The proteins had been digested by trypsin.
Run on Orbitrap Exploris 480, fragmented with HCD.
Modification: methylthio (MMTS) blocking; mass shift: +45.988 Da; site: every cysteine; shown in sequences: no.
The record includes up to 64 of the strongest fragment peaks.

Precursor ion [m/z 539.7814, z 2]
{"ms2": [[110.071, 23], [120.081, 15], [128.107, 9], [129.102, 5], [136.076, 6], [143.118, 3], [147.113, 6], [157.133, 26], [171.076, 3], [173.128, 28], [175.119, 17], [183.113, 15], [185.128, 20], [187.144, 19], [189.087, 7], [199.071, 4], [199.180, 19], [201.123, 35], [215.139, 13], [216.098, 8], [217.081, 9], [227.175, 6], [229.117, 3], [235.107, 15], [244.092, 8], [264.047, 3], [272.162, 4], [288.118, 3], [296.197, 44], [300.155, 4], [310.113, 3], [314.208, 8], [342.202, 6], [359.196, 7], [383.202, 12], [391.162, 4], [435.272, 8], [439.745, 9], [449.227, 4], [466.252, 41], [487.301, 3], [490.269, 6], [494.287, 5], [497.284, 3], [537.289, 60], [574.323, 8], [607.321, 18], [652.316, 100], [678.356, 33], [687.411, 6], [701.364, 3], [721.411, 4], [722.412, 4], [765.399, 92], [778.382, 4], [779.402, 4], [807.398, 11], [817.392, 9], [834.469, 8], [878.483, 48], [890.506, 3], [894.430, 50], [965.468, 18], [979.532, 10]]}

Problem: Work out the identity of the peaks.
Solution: 175.119 is y1, 435.272 is y3, 607.321 is y5, 678.356 is y6, 807.398 is y7, 894.430 is y8, 965.468 is y9, 185.128 is b2, 272.162 is b3, 157.133 is a2, 244.092 is internal AGD, 288.118 is internal ASE, 391.162 is internal AGDF, 120.081 is immonium F

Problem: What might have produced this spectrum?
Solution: LASEAGDFLR - 99%

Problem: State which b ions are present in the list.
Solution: b2 and b3.